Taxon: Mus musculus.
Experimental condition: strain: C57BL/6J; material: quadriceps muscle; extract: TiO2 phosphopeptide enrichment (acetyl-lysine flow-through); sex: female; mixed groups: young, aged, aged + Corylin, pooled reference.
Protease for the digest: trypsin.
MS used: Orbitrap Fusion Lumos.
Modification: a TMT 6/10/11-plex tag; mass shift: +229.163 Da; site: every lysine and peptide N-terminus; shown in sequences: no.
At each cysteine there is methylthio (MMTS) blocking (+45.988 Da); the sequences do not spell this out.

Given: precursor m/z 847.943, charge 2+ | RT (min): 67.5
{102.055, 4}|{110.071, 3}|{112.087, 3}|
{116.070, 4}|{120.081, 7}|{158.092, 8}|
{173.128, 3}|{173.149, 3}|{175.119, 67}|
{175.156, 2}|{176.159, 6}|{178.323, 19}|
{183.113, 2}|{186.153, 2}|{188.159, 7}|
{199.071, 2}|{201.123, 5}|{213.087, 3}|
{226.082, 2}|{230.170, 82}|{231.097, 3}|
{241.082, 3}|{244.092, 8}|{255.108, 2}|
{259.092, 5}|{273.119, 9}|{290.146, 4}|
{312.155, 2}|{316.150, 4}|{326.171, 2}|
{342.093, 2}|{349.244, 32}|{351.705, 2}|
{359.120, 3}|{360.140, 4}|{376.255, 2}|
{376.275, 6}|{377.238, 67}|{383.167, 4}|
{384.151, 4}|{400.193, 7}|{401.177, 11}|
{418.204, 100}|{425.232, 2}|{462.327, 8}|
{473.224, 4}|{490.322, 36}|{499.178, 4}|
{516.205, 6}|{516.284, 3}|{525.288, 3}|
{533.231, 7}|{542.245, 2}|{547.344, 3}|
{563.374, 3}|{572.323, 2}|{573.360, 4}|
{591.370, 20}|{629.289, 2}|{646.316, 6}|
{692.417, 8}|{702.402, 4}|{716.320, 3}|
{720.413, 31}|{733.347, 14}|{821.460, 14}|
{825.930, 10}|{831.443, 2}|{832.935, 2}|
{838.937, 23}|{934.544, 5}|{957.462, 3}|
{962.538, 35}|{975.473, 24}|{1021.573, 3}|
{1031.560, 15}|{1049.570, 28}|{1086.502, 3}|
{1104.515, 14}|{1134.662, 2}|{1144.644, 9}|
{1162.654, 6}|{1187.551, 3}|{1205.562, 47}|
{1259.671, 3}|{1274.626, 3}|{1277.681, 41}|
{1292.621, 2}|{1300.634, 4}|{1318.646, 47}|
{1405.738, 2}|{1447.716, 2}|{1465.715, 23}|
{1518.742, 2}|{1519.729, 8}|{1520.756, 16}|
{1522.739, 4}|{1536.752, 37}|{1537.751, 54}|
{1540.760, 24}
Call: FLTEELSLDQDR
Chance of being right: 99%
Modifications: only the fixed ones
Chemical formula: C71[13C]4H120N17[15N]O26
Monoisotopic mass: 1693.8726 Da
Explained intensity: 77%
Backbone bonds with an ion: 10 of 11
Peak annotations: 175.119 = y1 +R | 290.146 = y2 +D | 418.204 = y3 +Q | 533.231 = y4 +D | 646.316 = y5 +L | 733.347 = y6 +S | 975.473 = y8 +EL | 1104.515 = y9 +E | 1205.562 = y10 +T | 1318.646 = y11 +L | 377.238 = b1 +F | 490.322 = b2 +L | 591.370 = b3 +T | 720.413 = b4 +E | 962.538 = b6 +EL | 1049.570 = b7 +S | 1162.654 = b8 +L | 1277.681 = b9 +D | 1405.738 = b10 +Q | 1520.756 = b11 +D | 158.092 = y1-NH3 | 273.119 = y2-NH3 | 400.193 = y3-H2O | 401.177 = y3-NH3 | 516.205 = y4-NH3 | 629.289 = y5-NH3 | 716.320 = y6-NH3 | 957.462 = y8-H2O | 1086.502 = y9-H2O | 1187.551 = y10-H2O | 1300.634 = y11-H2O | 573.360 = b3-H2O | 702.402 = b4-H2O | 831.443 = b5-H2O | 1031.560 = b7-H2O | 1144.644 = b8-H2O | 1259.671 = b9-H2O | 349.244 = a1 | 462.327 = a2 | 563.374 = a3 | 692.417 = a4 | 934.544 = a6 | 1021.573 = a7 | 1134.662 = a8 | 838.937 = parent-H2O²⁺ | 173.128 = int LS-CO | 183.113 = int LS-H2O | 201.123 = int LS | 213.087 = int TE-H2O | 231.097 = int TE | 241.082 = int EE-H2O | 244.092 = int DQ | 259.092 = int EE | 316.150 = int SLD | 359.120 = int DQD | 360.140 = int TEE | 473.224 = int LTEE | 102.055 = immonium E | 112.087 = immonium R-NH3 | 120.081 = immonium F | 230.170 = tag ion